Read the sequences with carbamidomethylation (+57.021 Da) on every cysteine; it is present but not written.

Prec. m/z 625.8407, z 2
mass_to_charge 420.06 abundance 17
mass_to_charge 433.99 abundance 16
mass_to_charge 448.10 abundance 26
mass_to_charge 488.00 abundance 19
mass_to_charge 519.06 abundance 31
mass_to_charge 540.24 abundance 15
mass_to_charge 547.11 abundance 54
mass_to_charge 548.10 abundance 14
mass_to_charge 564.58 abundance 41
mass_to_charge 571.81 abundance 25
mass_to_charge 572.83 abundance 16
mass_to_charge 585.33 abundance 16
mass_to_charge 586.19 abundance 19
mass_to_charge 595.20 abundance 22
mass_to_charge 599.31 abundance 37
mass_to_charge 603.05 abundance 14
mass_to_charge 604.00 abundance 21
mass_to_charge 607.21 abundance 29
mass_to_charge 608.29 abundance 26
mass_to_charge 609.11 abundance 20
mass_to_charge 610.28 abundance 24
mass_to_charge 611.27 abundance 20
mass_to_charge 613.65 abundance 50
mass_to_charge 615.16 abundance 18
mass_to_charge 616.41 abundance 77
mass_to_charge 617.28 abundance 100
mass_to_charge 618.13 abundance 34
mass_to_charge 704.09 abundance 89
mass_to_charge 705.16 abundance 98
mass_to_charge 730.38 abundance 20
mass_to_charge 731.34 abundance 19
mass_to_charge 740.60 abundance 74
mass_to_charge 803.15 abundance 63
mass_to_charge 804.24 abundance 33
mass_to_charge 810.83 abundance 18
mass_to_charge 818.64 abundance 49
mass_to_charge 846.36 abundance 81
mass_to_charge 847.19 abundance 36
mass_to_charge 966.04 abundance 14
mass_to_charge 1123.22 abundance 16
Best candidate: IGGGYVSETIVR - strong
PTMs: none
Theoretical neutral mass: 1249.6667 Da
Residues whose order the peaks leave open: I1-Y5, S7-E8, T9-R12
Ions assigned: 488.00 y4, 704.09 y6, 803.15 y7, 448.10 b5, 547.11 b6, 420.06 a5, 616.41 precursor-H2O^2, 548.10 b6 M+1, 804.24 y7 M+1

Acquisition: The proteins had been digested by trypsin. Fragment ions were generated by CID. Fragments were measured at unit resolution, so match them within 0.5 m/z.